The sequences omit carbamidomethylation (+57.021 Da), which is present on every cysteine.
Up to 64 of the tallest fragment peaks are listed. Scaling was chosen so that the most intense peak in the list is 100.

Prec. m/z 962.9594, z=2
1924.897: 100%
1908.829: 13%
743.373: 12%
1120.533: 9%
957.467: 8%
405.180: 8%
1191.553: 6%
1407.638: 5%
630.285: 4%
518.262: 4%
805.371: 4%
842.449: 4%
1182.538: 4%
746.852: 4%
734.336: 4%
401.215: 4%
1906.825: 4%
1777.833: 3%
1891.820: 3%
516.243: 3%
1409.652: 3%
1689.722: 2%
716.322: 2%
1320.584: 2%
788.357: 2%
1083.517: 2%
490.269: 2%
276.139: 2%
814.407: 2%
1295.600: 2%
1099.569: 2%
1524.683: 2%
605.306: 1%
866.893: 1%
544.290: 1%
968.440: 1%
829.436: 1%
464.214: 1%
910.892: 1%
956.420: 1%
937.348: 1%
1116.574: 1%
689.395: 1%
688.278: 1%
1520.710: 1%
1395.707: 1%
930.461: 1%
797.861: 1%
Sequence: FQEISEAYDVLNDPER
Conf.: confident, 99%
Chemical formula: C84H125N21O31
Calculated mass: 1923.8850 Da
Precursor error: +10.0 ppm
Share of listed intensity explained: 81%
Bond coverage: 13 of 15
Neutral mass: 1923.904 Da
Explained peaks: 276.139: b2, 401.215: y3, 405.180: b3, 490.269: a4, 516.243: y4, 518.262: b4, 630.285: y5, 716.322: b6-H2O, 734.336: b6, 743.373: y6, 788.357: b7-NH3, 805.371: b7, 842.449: y7, 957.467: y8, 968.440: b8, 1120.533: y9, 1182.538: b10, 1191.553: y10, 1295.600: b11, 1320.584: y11, 1407.638: y12, 1409.652: b12, 1520.710: y13, 1524.683: b13, 1777.833: y15, 1924.897: prec

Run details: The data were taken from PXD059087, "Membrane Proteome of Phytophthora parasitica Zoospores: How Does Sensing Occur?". The sample comes from Phytophthora nicotianae. Sample details: material: zoospore flagella membrane fraction; time: zoospore stage; medium: V8 liquid medium, then 2% water agar for 7 days, zoospores released in water; extract: membrane-enriched (Mem-PER), SDS-PAGE gel band in-gel tryptic digest. Peptides were produced with trypsin as the protease. MS instrument: timsTOF Pro.